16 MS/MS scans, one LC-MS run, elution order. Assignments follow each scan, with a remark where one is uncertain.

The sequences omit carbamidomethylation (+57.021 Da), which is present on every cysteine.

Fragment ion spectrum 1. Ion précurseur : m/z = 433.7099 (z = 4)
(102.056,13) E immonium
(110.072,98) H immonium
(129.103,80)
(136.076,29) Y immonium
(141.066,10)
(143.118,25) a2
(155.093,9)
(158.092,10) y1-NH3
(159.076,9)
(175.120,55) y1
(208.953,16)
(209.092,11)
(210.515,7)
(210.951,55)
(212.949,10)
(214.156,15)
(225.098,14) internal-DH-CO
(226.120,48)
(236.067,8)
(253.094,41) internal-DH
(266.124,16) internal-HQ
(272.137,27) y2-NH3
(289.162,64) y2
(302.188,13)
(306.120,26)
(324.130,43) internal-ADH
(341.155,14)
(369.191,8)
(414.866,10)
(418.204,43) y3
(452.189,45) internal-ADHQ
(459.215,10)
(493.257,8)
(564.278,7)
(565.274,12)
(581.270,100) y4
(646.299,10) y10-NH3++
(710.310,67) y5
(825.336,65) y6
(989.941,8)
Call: VADHQINKDEYENR isolated at M+1 [highly likely, 90%]
Explained intensity: 66%
From protein: RanBD1 domain-containing protein (PHATRDRAFT_49127, B7G9K6)
Location: 7-20

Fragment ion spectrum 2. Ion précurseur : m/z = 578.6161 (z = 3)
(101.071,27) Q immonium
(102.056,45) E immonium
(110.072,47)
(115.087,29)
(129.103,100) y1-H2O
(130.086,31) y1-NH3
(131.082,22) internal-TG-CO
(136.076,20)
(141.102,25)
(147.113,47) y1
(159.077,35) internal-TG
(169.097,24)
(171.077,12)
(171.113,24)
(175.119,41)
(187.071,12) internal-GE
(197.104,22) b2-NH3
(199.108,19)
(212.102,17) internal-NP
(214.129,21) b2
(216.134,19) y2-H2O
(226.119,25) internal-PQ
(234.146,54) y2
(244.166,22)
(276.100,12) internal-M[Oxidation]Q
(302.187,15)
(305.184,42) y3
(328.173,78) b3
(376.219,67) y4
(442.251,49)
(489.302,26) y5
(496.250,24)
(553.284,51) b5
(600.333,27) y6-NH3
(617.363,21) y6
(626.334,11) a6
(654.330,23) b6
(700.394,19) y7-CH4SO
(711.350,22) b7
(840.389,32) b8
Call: GRNPQTGEEM[Oxidation]QIAASK isolated at M+1 [almost certain, 99%]
Explained intensity: 72%
From protein: Uncharacterized protein (PTTT1_LOCUS31731, A0A8J9T6X2)
Location: 58-73

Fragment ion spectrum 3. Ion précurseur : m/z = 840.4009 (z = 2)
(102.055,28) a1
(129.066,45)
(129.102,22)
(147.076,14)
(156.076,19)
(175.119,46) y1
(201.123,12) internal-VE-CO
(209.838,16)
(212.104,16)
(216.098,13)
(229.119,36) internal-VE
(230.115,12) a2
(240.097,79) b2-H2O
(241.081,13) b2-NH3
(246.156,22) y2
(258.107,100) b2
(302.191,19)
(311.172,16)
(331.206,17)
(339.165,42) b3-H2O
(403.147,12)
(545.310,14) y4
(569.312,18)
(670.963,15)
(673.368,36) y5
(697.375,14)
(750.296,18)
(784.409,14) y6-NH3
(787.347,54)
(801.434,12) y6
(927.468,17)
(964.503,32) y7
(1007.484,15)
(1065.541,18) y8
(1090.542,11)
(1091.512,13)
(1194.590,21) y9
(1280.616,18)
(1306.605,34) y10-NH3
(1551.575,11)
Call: EQVEETYQQQK[Carbamyl]AR [highly likely, 90%]
Explained intensity: 58%
From protein: Uncharacterized protein (PHATRDRAFT_44393, B7FTY3)
Location: 409-421

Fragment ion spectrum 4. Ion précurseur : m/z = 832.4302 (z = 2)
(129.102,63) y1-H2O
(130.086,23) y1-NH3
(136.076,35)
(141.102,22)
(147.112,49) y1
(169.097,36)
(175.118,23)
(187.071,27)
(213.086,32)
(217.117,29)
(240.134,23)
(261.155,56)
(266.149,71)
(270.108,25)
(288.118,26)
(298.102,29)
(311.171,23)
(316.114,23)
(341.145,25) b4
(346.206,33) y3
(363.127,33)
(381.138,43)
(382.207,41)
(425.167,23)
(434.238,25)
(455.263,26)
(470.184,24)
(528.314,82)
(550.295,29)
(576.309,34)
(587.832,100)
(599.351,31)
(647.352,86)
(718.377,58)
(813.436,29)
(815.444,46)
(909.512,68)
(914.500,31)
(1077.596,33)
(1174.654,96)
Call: GAPDRMVKLCSTQAK isolated at M+2 [about even, 50%]

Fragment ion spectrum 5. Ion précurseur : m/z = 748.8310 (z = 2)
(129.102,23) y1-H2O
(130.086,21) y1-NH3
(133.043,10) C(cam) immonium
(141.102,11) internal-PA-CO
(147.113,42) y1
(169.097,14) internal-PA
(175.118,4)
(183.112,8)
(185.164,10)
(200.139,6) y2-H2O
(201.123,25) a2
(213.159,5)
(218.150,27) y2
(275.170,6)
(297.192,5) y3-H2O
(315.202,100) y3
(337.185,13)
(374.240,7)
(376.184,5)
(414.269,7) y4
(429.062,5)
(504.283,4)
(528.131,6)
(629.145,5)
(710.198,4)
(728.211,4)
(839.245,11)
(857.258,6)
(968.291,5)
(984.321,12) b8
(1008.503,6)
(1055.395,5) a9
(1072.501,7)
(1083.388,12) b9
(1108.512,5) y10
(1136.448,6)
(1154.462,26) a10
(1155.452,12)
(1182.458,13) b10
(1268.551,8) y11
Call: EVCDEAEEVVPAK and a sodium ion in place of a proton (+21.982 Da), position not fixed by the fragments [highly likely, 90%]
From protein: GLNA, glutamine synthase (GLNA, B7G6Q6)
Location: 672-684

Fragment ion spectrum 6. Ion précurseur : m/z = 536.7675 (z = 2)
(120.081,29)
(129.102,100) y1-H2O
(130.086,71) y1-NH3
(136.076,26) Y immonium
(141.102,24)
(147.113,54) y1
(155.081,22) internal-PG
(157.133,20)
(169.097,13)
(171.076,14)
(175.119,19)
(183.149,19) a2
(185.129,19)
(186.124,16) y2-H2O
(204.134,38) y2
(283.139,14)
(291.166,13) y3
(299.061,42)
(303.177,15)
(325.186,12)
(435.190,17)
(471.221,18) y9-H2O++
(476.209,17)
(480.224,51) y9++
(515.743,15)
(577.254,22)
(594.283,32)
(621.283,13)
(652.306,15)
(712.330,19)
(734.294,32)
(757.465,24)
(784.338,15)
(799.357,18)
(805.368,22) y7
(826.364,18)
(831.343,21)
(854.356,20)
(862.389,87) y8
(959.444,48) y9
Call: LPGTIDYSGK + a sodium ion in place of a proton (+21.982 Da) (site open) [highly likely, 90%]

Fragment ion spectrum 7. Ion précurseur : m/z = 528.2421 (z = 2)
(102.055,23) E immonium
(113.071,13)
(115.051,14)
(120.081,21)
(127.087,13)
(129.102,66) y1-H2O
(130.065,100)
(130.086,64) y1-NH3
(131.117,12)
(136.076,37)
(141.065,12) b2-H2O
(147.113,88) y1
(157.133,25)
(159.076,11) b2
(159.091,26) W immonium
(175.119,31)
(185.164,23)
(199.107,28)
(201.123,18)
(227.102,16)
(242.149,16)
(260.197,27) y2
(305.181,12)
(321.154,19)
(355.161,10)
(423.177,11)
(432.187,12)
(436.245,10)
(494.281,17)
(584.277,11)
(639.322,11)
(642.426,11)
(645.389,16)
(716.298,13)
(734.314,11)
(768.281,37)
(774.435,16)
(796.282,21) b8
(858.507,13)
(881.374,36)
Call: GTEEGGGWLK + a sodium ion in place of a proton (+21.982 Da) (site open) [about even, 40%]

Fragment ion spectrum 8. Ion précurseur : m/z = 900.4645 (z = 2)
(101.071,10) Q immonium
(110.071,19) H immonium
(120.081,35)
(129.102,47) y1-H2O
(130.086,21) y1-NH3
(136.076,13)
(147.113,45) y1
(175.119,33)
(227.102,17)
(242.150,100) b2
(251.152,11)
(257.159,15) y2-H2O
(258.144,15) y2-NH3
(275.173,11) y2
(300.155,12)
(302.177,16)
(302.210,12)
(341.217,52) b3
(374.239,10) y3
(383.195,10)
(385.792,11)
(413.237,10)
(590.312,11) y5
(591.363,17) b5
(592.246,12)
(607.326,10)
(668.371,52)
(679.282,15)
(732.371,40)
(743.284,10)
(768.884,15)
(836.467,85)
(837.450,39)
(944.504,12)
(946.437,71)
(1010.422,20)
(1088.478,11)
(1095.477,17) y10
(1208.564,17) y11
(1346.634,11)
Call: LQVIHLDTSSDESVQK isolated at M+1 [almost certain, 99%]
Explained intensity: 41%
From protein: Uncharacterized protein (PTTT1_LOCUS10964, A0A8J9SHA4)
Location: 66-81

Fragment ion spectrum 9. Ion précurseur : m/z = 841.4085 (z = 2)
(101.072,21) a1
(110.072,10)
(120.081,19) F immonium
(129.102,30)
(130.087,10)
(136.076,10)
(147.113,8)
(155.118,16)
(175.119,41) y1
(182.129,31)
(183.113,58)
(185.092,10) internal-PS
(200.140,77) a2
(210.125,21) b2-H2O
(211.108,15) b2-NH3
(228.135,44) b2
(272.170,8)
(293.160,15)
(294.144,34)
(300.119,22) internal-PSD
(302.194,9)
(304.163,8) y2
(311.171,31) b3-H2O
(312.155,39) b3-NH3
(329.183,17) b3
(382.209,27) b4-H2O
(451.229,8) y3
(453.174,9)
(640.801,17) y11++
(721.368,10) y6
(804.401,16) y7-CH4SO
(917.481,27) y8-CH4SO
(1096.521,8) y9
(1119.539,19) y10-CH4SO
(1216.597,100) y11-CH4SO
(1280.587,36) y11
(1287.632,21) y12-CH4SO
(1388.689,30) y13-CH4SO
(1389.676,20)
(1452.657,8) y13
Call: QVTAPSDIM[Oxidation]AQAFER isolated at M+2 [almost certain, 99%]
Explained intensity: 72%
From protein: Protein phosphatase (PHATR_46903, B5Y454)
Location: 432-446

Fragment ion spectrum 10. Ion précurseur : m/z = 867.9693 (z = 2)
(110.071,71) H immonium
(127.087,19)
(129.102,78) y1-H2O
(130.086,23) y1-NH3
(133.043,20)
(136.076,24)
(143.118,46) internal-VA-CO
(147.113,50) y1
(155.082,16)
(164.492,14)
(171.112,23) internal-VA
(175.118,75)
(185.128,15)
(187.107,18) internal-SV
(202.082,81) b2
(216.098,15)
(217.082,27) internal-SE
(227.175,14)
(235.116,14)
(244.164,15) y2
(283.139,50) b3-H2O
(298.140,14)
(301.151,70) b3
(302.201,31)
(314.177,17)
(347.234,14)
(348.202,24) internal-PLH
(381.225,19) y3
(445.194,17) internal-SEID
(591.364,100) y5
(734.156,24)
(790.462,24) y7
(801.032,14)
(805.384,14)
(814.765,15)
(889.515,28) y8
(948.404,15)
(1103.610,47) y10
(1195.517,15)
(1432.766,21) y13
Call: NSVSEIDVVAQPLHPK isolated at M+2 [almost certain, 99%]
Explained intensity: 68%
From protein: Amine oxidase (PTTT1_LOCUS13067, A0A8J9T229)
Location: 230-245

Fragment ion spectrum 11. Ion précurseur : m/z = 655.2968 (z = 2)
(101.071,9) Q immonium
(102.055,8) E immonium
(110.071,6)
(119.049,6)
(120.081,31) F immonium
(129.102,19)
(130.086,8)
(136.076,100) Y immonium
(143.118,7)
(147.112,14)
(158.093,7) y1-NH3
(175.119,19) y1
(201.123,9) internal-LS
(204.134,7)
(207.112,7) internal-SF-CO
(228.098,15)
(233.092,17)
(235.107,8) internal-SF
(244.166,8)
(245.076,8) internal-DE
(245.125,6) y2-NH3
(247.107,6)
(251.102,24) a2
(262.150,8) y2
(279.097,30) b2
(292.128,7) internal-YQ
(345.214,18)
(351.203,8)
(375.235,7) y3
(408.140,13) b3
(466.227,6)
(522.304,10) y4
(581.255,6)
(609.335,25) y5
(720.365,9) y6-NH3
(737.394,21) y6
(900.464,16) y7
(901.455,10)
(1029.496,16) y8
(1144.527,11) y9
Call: YDEYQSFLSR isolated at M+2 [highly likely, 90%]
Explained intensity: 72%
From protein: Uncharacterized protein (PTTT1_LOCUS55746, A0A8J9X816)
Location: 10-19

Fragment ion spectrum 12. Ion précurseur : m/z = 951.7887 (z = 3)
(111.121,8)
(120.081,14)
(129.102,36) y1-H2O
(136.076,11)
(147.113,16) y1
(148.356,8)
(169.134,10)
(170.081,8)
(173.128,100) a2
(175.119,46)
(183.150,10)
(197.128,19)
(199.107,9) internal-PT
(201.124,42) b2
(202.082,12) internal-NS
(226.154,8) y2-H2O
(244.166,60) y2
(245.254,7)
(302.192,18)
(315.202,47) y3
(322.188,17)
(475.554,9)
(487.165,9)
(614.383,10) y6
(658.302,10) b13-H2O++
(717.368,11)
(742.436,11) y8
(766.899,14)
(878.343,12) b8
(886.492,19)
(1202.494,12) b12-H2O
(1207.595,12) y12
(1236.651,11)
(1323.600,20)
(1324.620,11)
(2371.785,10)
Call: TVGDDKDM[Oxidation]PTGSIVVNSSCMGASVIAPK isolated at M+1 [highly likely, 85%]
Explained intensity: 58%
From protein: Ketoreductase domain-containing protein (PTTT1_LOCUS12679, A0A8J9T1X4)
Location: 138-165

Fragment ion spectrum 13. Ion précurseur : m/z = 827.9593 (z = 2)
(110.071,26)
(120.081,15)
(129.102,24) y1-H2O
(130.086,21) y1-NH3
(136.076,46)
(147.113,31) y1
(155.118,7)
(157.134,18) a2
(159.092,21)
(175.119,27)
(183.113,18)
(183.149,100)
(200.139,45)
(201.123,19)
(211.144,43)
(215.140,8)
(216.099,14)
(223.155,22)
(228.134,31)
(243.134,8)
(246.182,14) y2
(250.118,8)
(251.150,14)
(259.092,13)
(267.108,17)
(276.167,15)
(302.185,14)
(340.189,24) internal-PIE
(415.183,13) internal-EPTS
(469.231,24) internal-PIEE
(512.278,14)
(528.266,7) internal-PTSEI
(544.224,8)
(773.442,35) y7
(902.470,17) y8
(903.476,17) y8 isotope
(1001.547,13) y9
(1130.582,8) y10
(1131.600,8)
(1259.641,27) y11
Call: AIPIEEVEPTSEIVK isolated at M+1 [highly likely, 90%]
Explained intensity: 34%
From protein: glutamate synthase (ferredoxin) (GltX, B7GAZ5)
Location: 950-964

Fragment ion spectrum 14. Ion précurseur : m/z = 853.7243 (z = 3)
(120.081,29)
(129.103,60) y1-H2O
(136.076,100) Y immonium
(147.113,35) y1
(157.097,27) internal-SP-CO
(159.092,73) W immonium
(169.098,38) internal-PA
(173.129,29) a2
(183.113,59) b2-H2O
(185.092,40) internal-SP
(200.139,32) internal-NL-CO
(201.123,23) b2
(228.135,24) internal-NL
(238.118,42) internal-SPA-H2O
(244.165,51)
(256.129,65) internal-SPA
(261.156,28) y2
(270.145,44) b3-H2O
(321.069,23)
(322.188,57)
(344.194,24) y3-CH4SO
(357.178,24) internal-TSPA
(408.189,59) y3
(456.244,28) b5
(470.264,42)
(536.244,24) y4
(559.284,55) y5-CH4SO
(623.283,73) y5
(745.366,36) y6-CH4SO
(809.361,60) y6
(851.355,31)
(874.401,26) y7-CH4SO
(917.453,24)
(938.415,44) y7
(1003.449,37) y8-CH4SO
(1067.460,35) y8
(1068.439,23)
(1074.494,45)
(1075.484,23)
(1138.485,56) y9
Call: VTSPAPSASSSYGNLAEEWSQM[Oxidation]NK isolated at M+2 [highly likely, 90%]
Explained intensity: 79%
From protein: Secreted protein (PHATR_46711, B5Y3J5)

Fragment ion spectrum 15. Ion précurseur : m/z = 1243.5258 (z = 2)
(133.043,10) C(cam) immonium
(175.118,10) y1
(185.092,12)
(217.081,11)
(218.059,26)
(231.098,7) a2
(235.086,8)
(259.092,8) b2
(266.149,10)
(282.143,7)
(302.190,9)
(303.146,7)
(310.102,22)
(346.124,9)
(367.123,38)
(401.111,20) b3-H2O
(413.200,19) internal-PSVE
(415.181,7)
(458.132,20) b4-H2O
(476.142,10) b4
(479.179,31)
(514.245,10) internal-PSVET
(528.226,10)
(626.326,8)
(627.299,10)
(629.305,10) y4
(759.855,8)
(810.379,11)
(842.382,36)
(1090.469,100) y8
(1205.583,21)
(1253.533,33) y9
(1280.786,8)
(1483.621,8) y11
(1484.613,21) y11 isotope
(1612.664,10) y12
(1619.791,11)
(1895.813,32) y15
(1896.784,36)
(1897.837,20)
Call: EECGLPSVETEYPGCFYYQR isolated at M+2 [highly likely, 90%]
Explained intensity: 46%
From protein: carbonic anhydrase (PHATRDRAFT_44526, B7FUE7)
Location: 256-275

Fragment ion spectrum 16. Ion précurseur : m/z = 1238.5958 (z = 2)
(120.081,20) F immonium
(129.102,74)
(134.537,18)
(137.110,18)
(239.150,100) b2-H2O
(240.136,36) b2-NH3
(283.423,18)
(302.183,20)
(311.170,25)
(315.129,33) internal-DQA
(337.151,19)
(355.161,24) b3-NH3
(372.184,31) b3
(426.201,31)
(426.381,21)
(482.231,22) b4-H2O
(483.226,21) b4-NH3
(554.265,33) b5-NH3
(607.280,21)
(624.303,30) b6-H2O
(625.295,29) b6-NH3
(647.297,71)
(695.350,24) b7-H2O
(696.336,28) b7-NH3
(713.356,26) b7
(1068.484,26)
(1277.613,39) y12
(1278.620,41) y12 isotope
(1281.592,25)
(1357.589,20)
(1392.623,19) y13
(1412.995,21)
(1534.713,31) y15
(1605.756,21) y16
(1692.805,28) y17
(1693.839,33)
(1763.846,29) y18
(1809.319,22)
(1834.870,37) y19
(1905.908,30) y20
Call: QKDQAAAASAAADTISTLDAFTSSL with a sodium ion in place of a proton (+21.982 Da) (unlocalised) [about even, 40%]

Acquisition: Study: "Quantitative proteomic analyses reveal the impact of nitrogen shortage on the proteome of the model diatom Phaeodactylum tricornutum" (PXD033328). Sample origin: Phaeodactylum tricornutum. The study provides a reference proteome of the model diatom Phaeodactylum tricornutum under nitrogen shortage. Cells were grown for 7 days in triplicate flasks in nitrogen-rich (10N10P) or nitrate-free (00N10P) artificial seawater medium, and proteomes were compared by label-free quantitative proteomics. Recorded for this sample: strain: Pt1 CCMP2561; material: cells; time: 7 days. Protease: trypsin. Fragment spectra were generated by HCD and measured on Q Exactive HF.